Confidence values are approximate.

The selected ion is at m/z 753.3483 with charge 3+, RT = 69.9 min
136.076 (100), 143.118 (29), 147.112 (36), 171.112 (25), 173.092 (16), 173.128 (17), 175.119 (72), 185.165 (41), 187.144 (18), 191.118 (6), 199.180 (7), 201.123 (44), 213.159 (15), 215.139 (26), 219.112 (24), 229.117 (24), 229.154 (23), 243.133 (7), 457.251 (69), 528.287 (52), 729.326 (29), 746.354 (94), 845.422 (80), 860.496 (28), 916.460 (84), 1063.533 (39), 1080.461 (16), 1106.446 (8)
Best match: YSGPM[Oxidation]GEVEGTAFAVW[Dioxidation]APNAR
Estimated confidence: 0.30
Lower-ranked matches: YSGP[Oxidation]MGEVEGTAFAVW[Dioxidation]APNAR - 0.10; none of these - 0.60
The fragments leave the site open.
Measured neutral mass: 2257.023 Da
Assigned peaks under the best match: 175.12 y1, 457.25 y4, 528.29 y5, 746.35 y6, 845.42 y7, 916.46 y8, 1063.53 y9, 729.33 y6-NH3, 1106.45 b11-H2O, 143.12 int(AV-CO), 171.11 int(AV), 173.09 int(TA), 191.12 int(AF-CO), 201.12 int(EV-CO), 219.11 int(AF), 229.12 int(EV), 136.08 immonium Y

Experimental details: Sample details: organism: Homo sapiens (ancient); material: dental calculus; extract: demineralized, SP3 protein extraction. Protein digestion was performed with trypsin. Spectra from Q Exactive.